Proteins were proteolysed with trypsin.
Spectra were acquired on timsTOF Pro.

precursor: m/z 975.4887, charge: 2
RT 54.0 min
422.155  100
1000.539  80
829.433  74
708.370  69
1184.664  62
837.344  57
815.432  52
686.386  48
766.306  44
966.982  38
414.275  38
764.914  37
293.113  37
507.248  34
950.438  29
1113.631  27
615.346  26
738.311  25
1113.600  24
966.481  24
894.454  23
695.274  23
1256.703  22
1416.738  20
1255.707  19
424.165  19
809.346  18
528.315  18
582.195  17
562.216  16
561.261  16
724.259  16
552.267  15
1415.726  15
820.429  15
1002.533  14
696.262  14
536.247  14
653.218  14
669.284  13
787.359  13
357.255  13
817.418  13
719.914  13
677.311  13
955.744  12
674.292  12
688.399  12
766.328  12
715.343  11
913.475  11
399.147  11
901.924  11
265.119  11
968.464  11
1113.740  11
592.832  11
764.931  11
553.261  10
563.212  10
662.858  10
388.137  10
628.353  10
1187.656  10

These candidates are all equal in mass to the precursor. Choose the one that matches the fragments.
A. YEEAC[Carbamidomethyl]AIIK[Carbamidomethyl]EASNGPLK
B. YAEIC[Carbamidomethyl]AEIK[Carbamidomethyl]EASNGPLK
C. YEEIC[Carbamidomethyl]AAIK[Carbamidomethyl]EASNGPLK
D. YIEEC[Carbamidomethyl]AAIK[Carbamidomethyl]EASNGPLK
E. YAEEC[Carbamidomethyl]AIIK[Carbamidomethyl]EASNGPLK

C, namely YEEIC[Carbamidomethyl]AAIK[Carbamidomethyl]EASNGPLK. A count of matched b and y ions gives 16 for A, 10 for B, 22 for C, 18 for D and 12 for E.

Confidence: 90%
Fragment annotation:
357.255 y3
414.275 y4
528.315 y5
615.346 y6
686.386 y7
815.432 y8
1000.539 y9
1113.631 y10
1184.664 y11
592.832 y11(2+)
1255.707 y12
628.353 y12(2+)
1415.726 y13
708.370 y13(2+)
764.914 y14(2+)
829.433 y15(2+)
293.113 b2
422.155 b3
695.274 b5
766.306 b6
837.344 b7
950.438 b8
820.429 y15-H2O(2+)
265.119 a2
738.311 a6
809.346 a7
966.481 precursor-H2O(2+)
966.982 precursor-NH3(2+)
1256.703 y12 iso1
1416.738 y13 iso1